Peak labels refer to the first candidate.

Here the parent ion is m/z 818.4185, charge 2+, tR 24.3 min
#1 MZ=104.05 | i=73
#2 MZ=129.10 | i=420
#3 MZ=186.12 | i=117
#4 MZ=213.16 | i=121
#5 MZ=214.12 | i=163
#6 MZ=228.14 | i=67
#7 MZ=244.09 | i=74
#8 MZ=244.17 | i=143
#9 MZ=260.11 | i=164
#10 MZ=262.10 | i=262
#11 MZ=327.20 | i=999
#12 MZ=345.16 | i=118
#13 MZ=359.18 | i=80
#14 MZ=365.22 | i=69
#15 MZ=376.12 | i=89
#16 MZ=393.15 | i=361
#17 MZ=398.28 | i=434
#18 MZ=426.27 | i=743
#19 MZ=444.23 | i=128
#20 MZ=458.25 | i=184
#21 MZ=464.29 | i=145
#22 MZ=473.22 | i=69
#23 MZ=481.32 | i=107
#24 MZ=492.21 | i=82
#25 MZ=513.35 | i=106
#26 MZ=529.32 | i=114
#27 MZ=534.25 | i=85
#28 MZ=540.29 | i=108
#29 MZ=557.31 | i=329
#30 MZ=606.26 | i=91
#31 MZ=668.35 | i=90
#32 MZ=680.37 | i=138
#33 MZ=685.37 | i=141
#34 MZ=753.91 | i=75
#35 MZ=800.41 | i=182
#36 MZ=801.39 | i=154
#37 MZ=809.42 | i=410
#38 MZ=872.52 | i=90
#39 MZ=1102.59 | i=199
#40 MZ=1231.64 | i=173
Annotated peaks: 129.10 [y1-H2O] | 809.42 [prec-H2O²⁺] | 1102.59 [y9] | 1231.64 [y10] | 244.17 [y2] | 680.37 [y11²⁺] | 513.35 [y4] | 872.52 [y7] | 534.25 [b4] | 753.91 [y12²⁺] | 104.05 [Imm-M]
Proposed peptide: EFKETEMIDRLPK
Reliability: fairly high, 90%
Formula: C72H118N18O23S
Monoisotopic mass: 1634.8338 Da
Mass error: -6.9 ppm
Share of listed intensity explained: 25%
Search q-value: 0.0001
Protein match: Threonine synthase (thrC, Q6M0Y3)
Location: 247-259
Precursor neutral mass: 1634.822 Da

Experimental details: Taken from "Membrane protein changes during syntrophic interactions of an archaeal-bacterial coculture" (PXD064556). Species listed for the study: Nitratidesulfovibrio vulgaris str. Hildenborough and Methanococcus maripaludis S2. Experimental condition: treatment: monoculture; material: whole cells; medium: CCMA medium, anaerobic, 37 °C; time: stationary phase. The proteins underwent trypsin digestion. Acquisition: HCD on Orbitrap Exploris 480.